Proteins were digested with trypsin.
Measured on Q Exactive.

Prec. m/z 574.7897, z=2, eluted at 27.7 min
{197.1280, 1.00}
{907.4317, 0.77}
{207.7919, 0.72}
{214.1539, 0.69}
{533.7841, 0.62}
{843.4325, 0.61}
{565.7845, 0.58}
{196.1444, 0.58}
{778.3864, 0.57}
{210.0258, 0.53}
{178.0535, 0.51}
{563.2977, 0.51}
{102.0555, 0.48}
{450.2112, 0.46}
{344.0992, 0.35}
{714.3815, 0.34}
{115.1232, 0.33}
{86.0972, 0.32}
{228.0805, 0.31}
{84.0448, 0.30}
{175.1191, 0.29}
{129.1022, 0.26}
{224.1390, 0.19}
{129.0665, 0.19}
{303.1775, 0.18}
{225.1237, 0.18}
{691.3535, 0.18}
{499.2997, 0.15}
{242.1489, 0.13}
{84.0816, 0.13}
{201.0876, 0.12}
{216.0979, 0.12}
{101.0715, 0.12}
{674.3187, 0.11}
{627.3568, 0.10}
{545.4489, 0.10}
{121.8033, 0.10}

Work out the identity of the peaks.
imm. E-H2O at 84.0448; imm. L/I at 86.0972; a1+ at 101.0715; imm. E at 102.0555; y1+ at 175.1191; a2+ at 214.1539; b2-H2O+ at 224.1390; b2-NH3+ at 225.1237; b2+ at 242.1489; y2+ at 303.1775; y3+ at 450.2112; y4-CH4SO+ at 499.2997; y4+ at 563.2977; precursor-H2O++ at 565.7845; y5-CH4SO+ at 627.3568; y5-NH3+ at 674.3187; y5+ at 691.3535; y6+ at 778.3864; y7-CH4SO+ at 843.4325; y7+ at 907.4317

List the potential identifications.
#1 QIESQLM[+15.9949]QR [99%]

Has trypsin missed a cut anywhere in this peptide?
No missed cleavages.

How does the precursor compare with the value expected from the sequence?
The m/z calculates to 574.7901, so the error is -0.6 ppm.

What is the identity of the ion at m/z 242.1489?
Peak at m/z 242.1489, assigned b2+: the first 2 residues (QI), charge 1+.

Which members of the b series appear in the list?
b2.